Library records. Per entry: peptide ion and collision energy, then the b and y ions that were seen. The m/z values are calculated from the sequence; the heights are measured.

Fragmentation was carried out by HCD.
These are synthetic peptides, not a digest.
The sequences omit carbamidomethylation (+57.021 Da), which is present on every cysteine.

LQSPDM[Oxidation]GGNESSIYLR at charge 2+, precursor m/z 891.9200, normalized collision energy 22
771.349 | 999 "y14²⁺"
727.833 | 669 "y13²⁺"
242.150 | 173 "b2"
1541.690 | 124 "y14"
329.182 | 118 "b3"
1454.658 | 107 "y13"
451.266 | 104 "y3"
1095.543 | 49 "y10"
835.378 | 48 "y15²⁺"
175.119 | 47 "y1"
738.414 | 42 "y6"
288.203 | 36 "y2"
1242.578 | 31 "y11"
651.382 | 29 "y5"
541.262 | 25 "b5"
1332.574 | 25 "b13"
867.457 | 22 "y7"
688.297 | 22 "b6"
564.350 | 20 "y4"
1038.521 | 19 "y9"
1045.426 | 16 "b10"
1608.721 | 16 "b15"
981.500 | 13 "y8"
1495.637 | 12 "b14"
745.319 | 11 "b7"
1357.605 | 11 "y12"
916.383 | 9 "b9"
802.340 | 8 "b8"
621.793 | 7 "y11²⁺"
679.306 | 7 "y12²⁺"
1132.458 | 7 "b11"
1219.490 | 6 "b12"
426.235 | 2 "b4"

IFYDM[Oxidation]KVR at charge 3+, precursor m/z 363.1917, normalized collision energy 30
664.345 | 999 "y5"
414.208 | 705 "y6²⁺"
175.119 | 432 "y1"
275.163 | 430 "y4²⁺"
274.187 | 405 "y2"
402.282 | 390 "y3"
549.318 | 363 "y4"
487.742 | 289 "y7²⁺"
332.676 | 280 "y5²⁺"
827.408 | 274 "y6"
261.160 | 96 "b2"
201.645 | 11 "y3²⁺"

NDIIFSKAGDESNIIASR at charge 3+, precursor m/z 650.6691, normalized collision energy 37
230.077 | 999 "b2"
1132.559 | 941 "y11"
1061.522 | 753 "y10"
1061.526 | 753 "b10"
343.161 | 650 "b3"
446.272 | 553 "y4"
333.188 | 334 "y3"
889.474 | 330 "y8"
889.478 | 330 "b8"
760.431 | 259 "y7"
175.119 | 258 "y1"
630.831 | 244 "y12²⁺"
674.347 | 193 "y13²⁺"
559.356 | 182 "y5"
1347.686 | 172 "y13"
673.399 | 148 "y6"
1004.501 | 135 "y9"
747.881 | 101 "y14²⁺"
1260.654 | 95 "y12"
262.151 | 82 "y2"
804.423 | 53 "y15²⁺"
456.245 | 50 "b4"
1494.755 | 38 "y14"
809.410 | 21 "b15²⁺"

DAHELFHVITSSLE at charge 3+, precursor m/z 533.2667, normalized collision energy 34
148.060 | 999 "y1"
475.230 | 708 "b8²⁺"
425.696 | 687 "b7²⁺"
531.772 | 369 "b9²⁺"
582.296 | 217 "b10²⁺"
850.384 | 155 "b7"
949.453 | 143 "b8"
713.325 | 135 "b6"
261.145 | 129 "y2"
324.130 | 105 "b3"
453.173 | 79 "b4"
566.257 | 79 "b5"
1062.537 | 51 "b9"
625.812 | 45 "b11²⁺"
669.328 | 24 "b12²⁺"
187.071 | 12 "b2"

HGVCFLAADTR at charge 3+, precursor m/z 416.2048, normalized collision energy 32
454.187 | 999 "b4"
601.255 | 944 "b5"
533.268 | 871 "y5"
462.231 | 507 "y4"
391.194 | 262 "y3"
294.156 | 238 "b3"
714.339 | 214 "b6"
175.119 | 200 "y1"
195.088 | 126 "b2"
227.597 | 96 "b4²⁺"
646.352 | 82 "y6"
276.167 | 57 "y2"
393.192 | 49 "b7²⁺"

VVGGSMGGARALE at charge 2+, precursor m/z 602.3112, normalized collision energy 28
673.363 | 999 "y7"
472.243 | 463 "b11²⁺"
148.060 | 351 "y1"
616.341 | 248 "y6"
261.145 | 214 "y2"
528.785 | 200 "b12²⁺"
943.478 | 175 "b11"
488.283 | 166 "y4"
436.724 | 157 "b10²⁺"
531.260 | 143 "b6"
559.320 | 113 "y5"
872.441 | 111 "b10"
1056.562 | 67 "b12"
332.182 | 62 "y3"
199.144 | 41 "b2"
588.281 | 34 "b7"
256.166 | 26 "b3"
716.340 | 18 "b9"
645.302 | 16 "b8"
337.185 | 8 "y7²⁺"
313.187 | 6 "b4"

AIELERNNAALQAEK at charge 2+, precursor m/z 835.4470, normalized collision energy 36
1082.559 | 999 "b10"
1195.643 | 707 "b11"
347.193 | 619 "y3"
147.113 | 509 "y1"
506.265 | 433 "b9²⁺"
1011.522 | 413 "b9"
185.128 | 393 "b2"
276.155 | 332 "y2"
1323.702 | 318 "b12"
314.171 | 235 "b3"
475.251 | 225 "y4"
470.746 | 205 "b8²⁺"
940.485 | 201 "b8"
588.335 | 186 "y5"
541.783 | 161 "b10²⁺"
826.442 | 112 "b7"
1394.739 | 112 "b13"
712.399 | 110 "b6"
659.372 | 104 "y6"
1523.781 | 99 "b14"
743.386 | 59 "y13²⁺"
678.865 | 46 "y12²⁺"
1243.639 | 45 "y11"
427.255 | 45 "b4"
1485.766 | 43 "y13"
958.495 | 40 "y9"
697.873 | 40 "b13²⁺"
557.802 | 39 "y10²⁺"
1356.723 | 37 "y12"
730.409 | 36 "y7"
844.452 | 35 "y8"
1114.596 | 34 "y10"
556.298 | 32 "b5"
662.354 | 28 "b12²⁺"
598.325 | 24 "b11²⁺"
799.928 | 22 "y14²⁺"

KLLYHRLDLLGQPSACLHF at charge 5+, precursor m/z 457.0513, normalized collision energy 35
576.848 | 999 "b9²⁺"
303.145 | 831 "y2"
520.306 | 626 "b8²⁺"
661.901 | 433 "b11²⁺"
166.086 | 416 "y1"
647.297 | 382 "y5"
633.390 | 354 "b10²⁺"
347.206 | 288 "b8³⁺"
576.260 | 259 "y4"
441.603 | 145 "b11³⁺"
734.329 | 136 "y6"
416.195 | 109 "y7²⁺"
416.229 | 97 "y3"
384.901 | 81 "b9³⁺"
725.930 | 63 "b12²⁺"
242.186 | 55 "b2"
288.634 | 43 "y4²⁺"
355.270 | 42 "b3"
831.382 | 33 "y7"
422.596 | 28 "b10³⁺"
518.334 | 26 "b4"
324.152 | 24 "y5²⁺"
1039.605 | 16 "b8"
1152.689 | 14 "b9"
462.793 | 14 "b7²⁺"
406.250 | 8 "b6²⁺"

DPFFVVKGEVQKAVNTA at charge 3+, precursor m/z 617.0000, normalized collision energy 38
213.087 | 999 "b2"
360.155 | 825 "b3"
191.103 | 476 "y2"
507.224 | 284 "b4"
606.292 | 233 "b5"
572.820 | 187 "y11²⁺"
603.346 | 182 "y6"
1016.537 | 163 "y10"
1144.632 | 115 "y11"
731.405 | 97 "y7"
705.361 | 96 "b6"
830.473 | 86 "y8"
305.146 | 73 "y3"
622.354 | 68 "y12²⁺"
671.888 | 59 "y13²⁺"
1019.520 | 55 "b9"
745.422 | 47 "y14²⁺"
1118.588 | 41 "b10"
1243.700 | 36 "y12"
959.516 | 23 "y9"
818.956 | 23 "y15²⁺"
833.456 | 23 "b7"
404.214 | 19 "y4"
890.477 | 18 "b8"
475.251 | 16 "y5"
510.263 | 16 "b9²⁺"

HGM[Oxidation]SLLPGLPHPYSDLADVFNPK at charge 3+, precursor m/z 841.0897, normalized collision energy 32
244.166 | 999 "y2"
1365.668 | 790 "y12"
922.482 | 685 "b9"
655.323 | 652 "b6"
195.088 | 445 "b2"
933.973 | 417 "y17²⁺"
959.462 | 351 "b18²⁺"
809.397 | 292 "b8"
358.208 | 240 "y3"
604.345 | 236 "y5"
1105.552 | 226 "y10"
683.338 | 206 "y12²⁺"
1156.593 | 192 "b11"
578.800 | 187 "b11²⁺"
800.394 | 180 "y14²⁺"
1268.616 | 171 "y11"
1008.996 | 170 "b19²⁺"
147.113 | 152 "y1"
542.239 | 152 "b5"
627.327 | 144 "b12²⁺"
342.123 | 135 "b3"
505.277 | 121 "y4"
790.409 | 109 "y7"
719.372 | 107 "y6"
809.888 | 104 "b15²⁺"
461.744 | 90 "b9²⁺"
990.515 | 90 "y18²⁺"
1019.534 | 87 "b10"
1502.727 | 82 "y13"
1090.573 | 70 "y20²⁺"
1192.601 | 66 "y22²⁺"
1018.520 | 63 "y9"